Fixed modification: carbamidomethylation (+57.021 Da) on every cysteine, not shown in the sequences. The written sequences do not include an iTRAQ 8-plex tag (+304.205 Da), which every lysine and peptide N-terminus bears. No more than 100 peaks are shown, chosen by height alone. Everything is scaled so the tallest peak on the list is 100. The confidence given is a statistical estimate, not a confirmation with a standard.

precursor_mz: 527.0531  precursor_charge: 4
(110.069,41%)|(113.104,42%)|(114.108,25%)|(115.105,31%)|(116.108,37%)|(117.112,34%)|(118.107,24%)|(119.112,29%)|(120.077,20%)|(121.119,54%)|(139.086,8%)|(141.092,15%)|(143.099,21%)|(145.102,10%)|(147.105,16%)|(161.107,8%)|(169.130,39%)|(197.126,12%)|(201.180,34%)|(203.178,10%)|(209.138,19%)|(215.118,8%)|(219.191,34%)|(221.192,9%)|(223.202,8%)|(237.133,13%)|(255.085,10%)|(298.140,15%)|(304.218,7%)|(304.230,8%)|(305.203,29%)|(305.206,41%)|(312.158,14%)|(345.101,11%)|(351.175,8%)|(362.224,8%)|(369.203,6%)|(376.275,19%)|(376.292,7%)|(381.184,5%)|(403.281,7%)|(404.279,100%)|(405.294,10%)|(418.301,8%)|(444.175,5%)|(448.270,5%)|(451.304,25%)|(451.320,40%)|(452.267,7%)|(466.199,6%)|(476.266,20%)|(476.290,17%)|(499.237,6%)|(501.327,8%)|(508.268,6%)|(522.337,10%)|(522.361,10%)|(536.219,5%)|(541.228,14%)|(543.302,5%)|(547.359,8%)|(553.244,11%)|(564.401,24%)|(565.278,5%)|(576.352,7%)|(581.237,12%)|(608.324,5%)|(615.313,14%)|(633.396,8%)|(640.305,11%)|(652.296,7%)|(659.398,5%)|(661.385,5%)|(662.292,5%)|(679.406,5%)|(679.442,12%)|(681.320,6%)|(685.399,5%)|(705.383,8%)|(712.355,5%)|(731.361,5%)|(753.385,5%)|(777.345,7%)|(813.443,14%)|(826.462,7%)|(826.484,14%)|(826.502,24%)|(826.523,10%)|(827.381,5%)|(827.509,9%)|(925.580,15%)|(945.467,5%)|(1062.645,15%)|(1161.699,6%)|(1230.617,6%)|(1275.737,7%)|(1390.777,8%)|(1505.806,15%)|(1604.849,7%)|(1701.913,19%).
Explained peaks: 404.279: b(1), 121.119: tag reporter, 113.104: tag reporter, 110.069: imm H, 451.320: y(1), 116.108: tag reporter, 117.112: tag reporter, 115.105: tag reporter, 119.112: tag reporter, 114.108: tag reporter, 564.401: y(2), 118.107: tag reporter, 826.502: y(4), 1062.645: y(6), 925.580: y(5), 312.158: int PVD, 679.442: y(3), 827.509: y(4) 13C, 501.327: b(2), 1275.737: y(8), 376.292: a(1), 1161.699: y(7)
Sequence: VPVDNNVHVFDLK at M+1 [65%] / VPVDN[Deamidated]NVHVFDLK [10%] / VPVDNN[Deamidated]VHVFDLK [10%]
Taxon: Arachis hypogaea; Measured neutral mass: 2104.183 Da (M+1 peak)

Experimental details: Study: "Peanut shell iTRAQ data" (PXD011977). The material is from Arachis hypogaea. The sample: run type: fraction series; material: shell; extract: high-pH reversed-phase peptide fraction; itraq channels: mixed treatment conditions. The protease used was trypsin. These spectra were measured on TripleTOF 5600.